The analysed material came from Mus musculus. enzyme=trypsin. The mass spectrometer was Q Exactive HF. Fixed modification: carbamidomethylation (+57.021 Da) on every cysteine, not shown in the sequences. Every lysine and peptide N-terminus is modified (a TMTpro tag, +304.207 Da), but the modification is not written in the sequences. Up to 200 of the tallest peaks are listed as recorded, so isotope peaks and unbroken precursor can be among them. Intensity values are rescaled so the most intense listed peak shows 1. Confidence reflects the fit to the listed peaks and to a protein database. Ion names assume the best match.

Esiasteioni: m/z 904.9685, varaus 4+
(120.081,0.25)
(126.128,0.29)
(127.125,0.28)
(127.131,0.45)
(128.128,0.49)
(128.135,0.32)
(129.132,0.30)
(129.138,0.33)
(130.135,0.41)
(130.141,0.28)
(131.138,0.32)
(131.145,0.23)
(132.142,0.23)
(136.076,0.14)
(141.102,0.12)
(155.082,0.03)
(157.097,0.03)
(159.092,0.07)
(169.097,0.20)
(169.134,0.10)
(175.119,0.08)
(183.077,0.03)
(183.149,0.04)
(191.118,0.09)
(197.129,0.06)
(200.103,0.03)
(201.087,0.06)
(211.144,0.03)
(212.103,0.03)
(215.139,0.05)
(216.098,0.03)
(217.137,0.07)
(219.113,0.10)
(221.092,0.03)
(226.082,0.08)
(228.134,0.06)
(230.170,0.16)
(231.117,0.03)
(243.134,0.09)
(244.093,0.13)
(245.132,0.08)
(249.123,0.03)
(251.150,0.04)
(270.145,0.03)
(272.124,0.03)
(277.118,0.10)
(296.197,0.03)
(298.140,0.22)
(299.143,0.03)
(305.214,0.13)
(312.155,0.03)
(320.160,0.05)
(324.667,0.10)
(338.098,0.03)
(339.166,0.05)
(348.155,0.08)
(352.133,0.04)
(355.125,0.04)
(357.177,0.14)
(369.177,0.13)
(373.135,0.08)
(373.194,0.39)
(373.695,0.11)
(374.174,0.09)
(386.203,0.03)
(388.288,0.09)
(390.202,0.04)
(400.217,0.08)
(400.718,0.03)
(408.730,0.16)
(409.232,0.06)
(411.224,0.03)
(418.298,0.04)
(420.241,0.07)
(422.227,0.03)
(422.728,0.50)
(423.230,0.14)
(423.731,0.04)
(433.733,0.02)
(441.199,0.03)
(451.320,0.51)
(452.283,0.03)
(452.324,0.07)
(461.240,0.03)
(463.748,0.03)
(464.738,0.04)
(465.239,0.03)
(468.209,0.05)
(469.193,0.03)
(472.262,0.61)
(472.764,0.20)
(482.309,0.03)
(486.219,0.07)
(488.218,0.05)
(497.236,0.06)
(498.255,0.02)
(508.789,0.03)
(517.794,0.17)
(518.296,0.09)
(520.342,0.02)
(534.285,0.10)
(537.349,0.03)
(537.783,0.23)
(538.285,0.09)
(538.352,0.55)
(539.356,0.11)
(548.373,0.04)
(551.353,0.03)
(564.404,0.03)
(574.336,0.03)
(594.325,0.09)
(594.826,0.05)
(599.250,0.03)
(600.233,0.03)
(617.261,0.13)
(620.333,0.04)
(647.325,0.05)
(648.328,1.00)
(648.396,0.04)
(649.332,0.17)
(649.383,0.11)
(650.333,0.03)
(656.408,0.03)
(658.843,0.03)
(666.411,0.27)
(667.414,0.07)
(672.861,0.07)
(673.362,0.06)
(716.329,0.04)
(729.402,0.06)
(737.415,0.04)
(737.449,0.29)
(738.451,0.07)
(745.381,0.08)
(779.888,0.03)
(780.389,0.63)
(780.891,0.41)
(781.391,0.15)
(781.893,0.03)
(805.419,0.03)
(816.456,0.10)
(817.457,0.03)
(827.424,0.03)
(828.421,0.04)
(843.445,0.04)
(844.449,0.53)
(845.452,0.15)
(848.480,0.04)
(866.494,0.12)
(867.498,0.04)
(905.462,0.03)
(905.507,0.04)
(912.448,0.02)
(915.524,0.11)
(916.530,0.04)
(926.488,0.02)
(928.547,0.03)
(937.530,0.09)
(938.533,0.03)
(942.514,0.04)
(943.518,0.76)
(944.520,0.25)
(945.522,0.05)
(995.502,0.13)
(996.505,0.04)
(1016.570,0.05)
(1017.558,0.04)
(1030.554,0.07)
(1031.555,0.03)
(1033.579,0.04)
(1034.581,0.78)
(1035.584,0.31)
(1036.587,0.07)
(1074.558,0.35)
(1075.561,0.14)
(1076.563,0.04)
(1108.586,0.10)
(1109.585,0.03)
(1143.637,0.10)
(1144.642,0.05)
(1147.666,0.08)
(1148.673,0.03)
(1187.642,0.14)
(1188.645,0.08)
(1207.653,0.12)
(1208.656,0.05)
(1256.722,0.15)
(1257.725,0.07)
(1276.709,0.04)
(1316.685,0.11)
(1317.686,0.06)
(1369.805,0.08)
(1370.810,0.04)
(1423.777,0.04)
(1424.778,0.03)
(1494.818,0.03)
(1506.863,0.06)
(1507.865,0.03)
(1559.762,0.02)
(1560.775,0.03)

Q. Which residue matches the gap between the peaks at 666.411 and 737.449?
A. The separation is 71.038, consistent with alanine (A) at residue mass 71.037.

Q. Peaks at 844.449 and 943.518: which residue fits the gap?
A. With a residue mass of 99.068, valine (V) matches the gap of 99.069.

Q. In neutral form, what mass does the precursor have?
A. 3615.845 Da, calculated as (m/z − 1.00728) × 4.

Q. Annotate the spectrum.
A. 451.320: y(1) +K, 538.352: y(2) +S, 666.411: y(3) +Q, 737.449: y(4) +A, 866.494: y(5) +E, 937.530: y(6) +A, 1034.581: y(7) +P, 517.794: y(7)(2+), 1147.666: y(8) +L, 574.336: y(8)(2+), 1276.709: y(9) +E, 1423.777: y(10) +F, 1494.818: y(11) +A, 420.241: b(1) +D, 534.285: b(2) +N, 648.328: b(3) +N, 745.381: b(4) +P, 844.449: b(5) +V, 943.518: b(6) +V, 1074.558: b(7) +M, 1187.642: b(8) +L, 1316.685: b(9) +E, 1559.762: b(11) +NE, 520.342: y(2)-H2O, 648.396: y(3)-H2O, 649.383: y(3)-NH3, 848.480: y(5)-H2O, 1016.570: y(7)-H2O, 1017.558: y(7)-NH3, 508.789: y(7)-H2O(2+), 827.424: b(5)-NH3, 926.488: b(6)-NH3, 620.333: a(3), 816.456: a(5), 915.524: a(6), 141.102: int PA-CO, 157.097: int GV, 169.097: int PA, 169.134: int PV-CO, 183.077: int AE-H2O, 183.149: int LP-CO, 191.118: int AF-CO, 197.129: int PV, 200.103: int AQ, 201.087: int AE, 211.144: int LP, 212.103: int NP, 215.139: int LE-CO, 216.098: int QS, 217.137: int ML-CO, 219.113: int AF, 221.092: int YG, 226.082: int EN-H2O, 228.134: int GVA, 231.117: int VM, 243.134: int LE, 244.093: int EN, 245.132: int ML, 249.123: int FE-CO, 272.124: int AEA, 277.118: int FE, 296.197: int PVV, 298.140: int PAE, 320.160: int YGV, 339.166: int LEN-H2O, 348.155: int AFE, 352.133: int MYG, 355.125: int ENE-H2O, 357.177: int LEN, 369.177: int PAEA, 373.135: int ENE, 374.174: int MLE, 390.202: int FEL, 411.224: int ELPA, 461.240: int AFEL, 486.219: int LENE, 488.218: int MLEN, 497.236: int PAEAQ, 120.081: immonium F, 136.076: immonium Y, 305.214: intact tag, 126.128: reporter ion, 127.125: reporter ion, 127.131: reporter ion, 128.128: reporter ion, 128.135: reporter ion, 129.132: reporter ion, 129.138: reporter ion, 130.135: reporter ion, 130.141: reporter ion, 131.138: reporter ion, 131.145: reporter ion, 132.142: reporter ion, 299.143: int PAE isotope, 452.324: y(1) isotope, 518.296: y(7)(2+) isotope, 539.356: y(2) isotope, 649.332: b(3) isotope, 650.333: b(3) 2nd isotope, 667.414: y(3) isotope, 738.451: y(4) isotope, 817.457: a(5) isotope, 845.452: b(5) isotope, 867.498: y(5) isotope, 916.530: a(6) isotope, 938.533: y(6) isotope, 944.520: b(6) isotope, 945.522: b(6) 2nd isotope, 1035.584: y(7) isotope, 1036.587: y(7) 2nd isotope, 1075.561: b(7) isotope, 1076.563: b(7) 2nd isotope, 1148.673: y(8) isotope, 1188.645: b(8) isotope, 1317.686: b(9) isotope, 1424.778: y(10) isotope, 1560.775: b(11) isotope

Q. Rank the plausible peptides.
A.
* DNNPVVMLENELMYGVAFELPAEAQSK, probability 99%

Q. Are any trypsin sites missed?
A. Zero missed sites.